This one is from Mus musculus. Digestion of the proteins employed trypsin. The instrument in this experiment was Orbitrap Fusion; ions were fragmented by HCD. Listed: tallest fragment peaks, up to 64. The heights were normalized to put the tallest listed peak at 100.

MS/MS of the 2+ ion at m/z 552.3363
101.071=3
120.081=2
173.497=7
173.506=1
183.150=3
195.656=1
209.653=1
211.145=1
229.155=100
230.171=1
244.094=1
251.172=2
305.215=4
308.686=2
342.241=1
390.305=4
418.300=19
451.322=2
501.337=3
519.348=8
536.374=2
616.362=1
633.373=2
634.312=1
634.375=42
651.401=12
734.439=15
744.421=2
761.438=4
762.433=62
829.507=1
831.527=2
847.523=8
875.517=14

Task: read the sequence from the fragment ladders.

With m/z 552.3363 and charge 2+, the precursor has a neutral mass of 1102.658 Da.

b series from the N-terminal end, starting value H+ (1.007):
b1 418.300: +417.293 = L/I with the terminal +304.21
b2 519.348: +101.048 = T
b3 634.375: +115.027 = D
b4 762.433: +128.058 = Q
b5 875.517: +113.084 = L/I
How far from the last b ion to MH+ minus water? 210.14 = a gap consistent with L/I + P

What the steps support is (+304.21)-LTDQL(210.14 Da); they leave the rest open. Mass does not tell L from I, so L stands for either.

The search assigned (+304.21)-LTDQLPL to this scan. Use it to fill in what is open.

The gap of 210.14 is PL, calculated 210.137.
Total: 1102.656 Da calculated, 1102.658 Da from the precursor.

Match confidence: high
Fragment assignments:
immonium Q: 101.071
y2-H2O: 211.145
y2: 229.155
int DQ: 244.094
intact tag: 305.215
y3: 342.241
a1: 390.305
b1: 418.300
b2-H2O: 501.337
b2: 519.348
b3-H2O: 616.362
b3: 634.375
a4: 734.439
b4-H2O: 744.421
b4: 762.433
a5: 847.523
b5: 875.517